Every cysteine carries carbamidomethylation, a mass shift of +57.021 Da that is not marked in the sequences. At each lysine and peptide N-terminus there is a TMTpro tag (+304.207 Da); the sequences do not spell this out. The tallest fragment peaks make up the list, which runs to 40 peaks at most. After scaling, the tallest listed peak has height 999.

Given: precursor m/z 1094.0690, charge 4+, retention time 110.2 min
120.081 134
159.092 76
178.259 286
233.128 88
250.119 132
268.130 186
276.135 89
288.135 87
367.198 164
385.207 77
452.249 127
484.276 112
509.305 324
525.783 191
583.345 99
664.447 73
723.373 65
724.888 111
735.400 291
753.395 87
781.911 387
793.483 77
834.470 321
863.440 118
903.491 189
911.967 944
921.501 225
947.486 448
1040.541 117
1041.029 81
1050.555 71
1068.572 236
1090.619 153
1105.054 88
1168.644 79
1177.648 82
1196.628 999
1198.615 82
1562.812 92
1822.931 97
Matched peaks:
  664.45 y_3 +GKR
  793.48 y_4 +E
  1090.62 y_7 +PAE
  1177.65 y_8 +S
  724.89 y_11^2 +PSS
  753.40 y_12^2 +G
  1562.81 y_13 +G
  781.91 y_13^2
  863.44 y_14^2 +Y
  1822.93 y_15 +P
  911.97 y_15^2
  947.49 y_16^2 +A
  1040.54 y_18^2 +SV
  1105.05 y_19^2 +E
  509.31 b_2 +GF
  735.40 b_4 +PE
  834.47 b_5 +V
  921.50 b_6 +S
  1068.57 b_7 +F
  1196.63 b_8 +Q
  903.49 b_6-H2O
  1050.56 b_7-H2O
  276.14 internal FQ
  288.14 internal TW
  385.21 internal PTSV
  484.28 internal PTSVV
  583.35 internal PTSVVV
  120.08 imm F
  159.09 imm W
Match: GFPEVSFQPTSVVVVTWESVAPYGGPSSSPAEEGKR
Confidence in the match: 99%
Elemental formula: C186[13C]14H304N44[15N]4O61
Calculated mass: 4372.2513 Da
Share of listed intensity explained: 81%
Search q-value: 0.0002
Protein: Nidogen-1 (Nid1, P10493)
Protein's organism: Mus musculus
Measured neutral mass: 4372.247 Da
Residues the ladder does not order: G1-F2, P3-E4, P9-W17, S19-V20, P26-S28, P30-E32, G34-R36

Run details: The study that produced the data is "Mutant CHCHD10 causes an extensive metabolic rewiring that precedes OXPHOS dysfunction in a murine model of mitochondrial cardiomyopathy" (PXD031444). Sample species: Mus musculus. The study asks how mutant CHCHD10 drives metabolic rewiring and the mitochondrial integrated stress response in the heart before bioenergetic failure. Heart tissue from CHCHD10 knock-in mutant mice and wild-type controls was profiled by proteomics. The sample: material: heart. Enzyme: trypsin. Which instrument and fragmentation? Orbitrap Fusion Lumos and HCD.